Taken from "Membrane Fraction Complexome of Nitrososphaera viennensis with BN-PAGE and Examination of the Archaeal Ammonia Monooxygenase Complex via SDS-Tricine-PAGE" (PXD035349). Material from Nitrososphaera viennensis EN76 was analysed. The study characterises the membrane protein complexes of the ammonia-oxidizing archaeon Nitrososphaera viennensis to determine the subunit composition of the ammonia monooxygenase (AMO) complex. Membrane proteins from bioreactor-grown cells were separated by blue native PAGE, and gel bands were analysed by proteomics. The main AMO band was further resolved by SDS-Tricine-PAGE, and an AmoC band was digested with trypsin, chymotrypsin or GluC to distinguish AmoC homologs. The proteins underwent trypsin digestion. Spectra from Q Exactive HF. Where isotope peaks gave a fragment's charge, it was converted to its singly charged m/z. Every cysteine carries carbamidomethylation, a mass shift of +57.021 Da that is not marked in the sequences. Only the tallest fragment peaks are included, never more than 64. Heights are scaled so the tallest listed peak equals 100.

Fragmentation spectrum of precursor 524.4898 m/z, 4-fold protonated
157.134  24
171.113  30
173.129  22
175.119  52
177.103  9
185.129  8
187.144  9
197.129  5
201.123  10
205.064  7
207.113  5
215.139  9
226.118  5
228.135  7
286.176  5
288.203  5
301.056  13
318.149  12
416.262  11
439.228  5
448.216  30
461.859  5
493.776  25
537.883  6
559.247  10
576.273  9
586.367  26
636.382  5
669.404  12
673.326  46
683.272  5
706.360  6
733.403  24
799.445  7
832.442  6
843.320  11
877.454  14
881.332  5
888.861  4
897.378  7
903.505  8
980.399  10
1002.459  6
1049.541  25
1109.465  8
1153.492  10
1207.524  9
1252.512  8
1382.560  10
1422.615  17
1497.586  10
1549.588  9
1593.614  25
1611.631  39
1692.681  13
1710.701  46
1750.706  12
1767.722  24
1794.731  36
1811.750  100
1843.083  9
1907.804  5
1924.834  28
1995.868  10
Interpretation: VAITVNDNDLNTNPQGTDR with a calcium ion in place of two protons (+37.947 Da) (unlocalised)
ID confidence: 0.90
Species: Nitrososphaera viennensis
Observed mass: 2093.930 Da
Ions assigned: 157.134 is internal-AI-CO, 171.113 is b2+, 173.129 is internal-TV-CO, 175.119 is y1+, 185.129 is internal-AI, 187.144 is internal-IT-CO, 197.129 is internal-IT-H2O, 201.123 is internal-TV, 215.139 is internal-IT, 226.118 is internal-PQ, 228.135 is internal-LN, 286.176 is internal-AIT, 448.216 is y4+, 559.247 is y5-NH3+, 576.273 is y5+, 673.326 is y6+, 683.272 is y12-NH3++, 897.378 is y16-H2O++, 980.399 is b9+, 1002.459 is y9+, 1207.524 is b11+, 1382.560 is y12+, 1422.615 is b13+, 1497.586 is y13+, 1593.614 is y14-H2O+, 1611.631 is y14+, 1692.681 is y15-H2O+, 1710.701 is y15+, 1794.731 is y16-NH3+, 1811.750 is y16+, 1907.804 is y17-NH3+, 1924.834 is y17+, 1995.868 is y18+